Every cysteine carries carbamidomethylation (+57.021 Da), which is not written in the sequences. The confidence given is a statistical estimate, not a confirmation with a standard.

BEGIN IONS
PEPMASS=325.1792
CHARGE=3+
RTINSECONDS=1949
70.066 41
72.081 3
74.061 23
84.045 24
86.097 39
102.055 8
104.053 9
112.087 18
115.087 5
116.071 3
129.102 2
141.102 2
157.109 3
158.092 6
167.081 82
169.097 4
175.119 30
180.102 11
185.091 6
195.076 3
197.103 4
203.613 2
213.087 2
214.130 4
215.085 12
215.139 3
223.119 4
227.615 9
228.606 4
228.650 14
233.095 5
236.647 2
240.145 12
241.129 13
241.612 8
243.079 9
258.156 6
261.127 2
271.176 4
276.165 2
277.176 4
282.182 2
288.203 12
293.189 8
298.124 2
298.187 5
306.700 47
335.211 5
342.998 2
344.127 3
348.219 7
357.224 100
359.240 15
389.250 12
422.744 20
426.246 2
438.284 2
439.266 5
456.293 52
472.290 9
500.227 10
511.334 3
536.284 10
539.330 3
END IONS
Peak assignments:
  175.119 y(1) +R
  288.203 y(2) +L
  359.240 y(3) +A
  456.293 y(4) +P
  228.650 y(4)^2
  306.700 y(5)^2 +R
  357.224 y(6)^2 +T
  422.744 y(7)^2 +M
  157.109 y(1)-H2O
  158.092 y(1)-NH3
  271.176 y(2)-NH3
  438.284 y(4)-H2O
  439.266 y(4)-NH3
  298.187 y(5)-NH3^2
  348.219 y(6)-H2O^2
  243.079 b(2)-H2O
  344.127 b(3)-H2O
  500.227 b(4)-H2O
  102.055 a(1)
  233.095 a(2)
  141.102 int PA-CO
  169.097 int PA
  240.145 int TR-H2O
  258.156 int TR
  282.182 int PAL
  426.246 int TRPA
  70.066 imm. P
  74.061 imm. T
  84.045 imm. E-H2O
  86.097 imm. L/I
  104.053 imm. M
  112.087 imm. R-NH3
Best hit: EMTRPALR - secure, 99%
Modified residues: none | Calculated monoisotopic mass: 972.5175 Da | Error: -1.8 ppm | Intensity explained: 69% | Bond coverage: 7 of 7 | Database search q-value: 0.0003 | Organism: Segatella baroniae | Measured neutral mass: 972.516 Da

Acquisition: The sample originates from Segatella baroniae B14. Sample details: strain: B14; material: cells; medium: M2-B. Proteolysis: trypsin. Fragment spectra were generated by HCD and measured on Q Exactive HF.